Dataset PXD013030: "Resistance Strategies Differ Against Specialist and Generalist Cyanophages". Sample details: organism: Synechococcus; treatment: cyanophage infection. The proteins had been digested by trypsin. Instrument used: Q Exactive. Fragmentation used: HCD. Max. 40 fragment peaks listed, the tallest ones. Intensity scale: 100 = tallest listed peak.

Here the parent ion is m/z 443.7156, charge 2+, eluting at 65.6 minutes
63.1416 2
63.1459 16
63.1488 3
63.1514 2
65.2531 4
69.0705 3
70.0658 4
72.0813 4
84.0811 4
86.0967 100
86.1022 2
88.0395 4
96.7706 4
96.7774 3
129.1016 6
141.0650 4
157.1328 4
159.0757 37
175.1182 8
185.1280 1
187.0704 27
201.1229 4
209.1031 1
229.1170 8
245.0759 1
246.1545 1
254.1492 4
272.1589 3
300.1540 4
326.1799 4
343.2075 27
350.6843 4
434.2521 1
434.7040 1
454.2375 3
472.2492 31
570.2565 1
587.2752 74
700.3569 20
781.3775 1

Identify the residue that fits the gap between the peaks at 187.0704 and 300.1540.
The spacing of 113.0836 matches leucine or isoleucine (L/I), whose residue mass is 113.0841.

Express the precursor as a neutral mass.
By the relation M = (m/z − 1.00728) × 2, M is 885.417 Da.

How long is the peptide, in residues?
Residue count: 8.

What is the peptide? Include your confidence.
- DAIDEPAR - almost certain

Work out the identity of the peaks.
175.1182 [y1+ +R], 246.1545 [y2+ +A], 343.2075 [y3+ +P], 472.2492 [y4+ +E], 587.2752 [y5+ +D], 700.3569 [y6+ +I], 350.6843 [y6++], 187.0704 [b2+ +DA], 300.1540 [b3+ +I], 326.1799 [y3-NH3+], 454.2375 [y4-H2O+], 88.0395 [a1+], 159.0757 [a2+], 272.1589 [a3+], 157.1328 [AI-CO internal], 185.1280 [AI internal], 201.1229 [ID-CO internal], 229.1170 [ID internal], 245.0759 [DE internal], 70.0658 [immonium P], 86.0967 [immonium L/I]

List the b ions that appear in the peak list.
b2 and b3.

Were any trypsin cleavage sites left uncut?
There are none.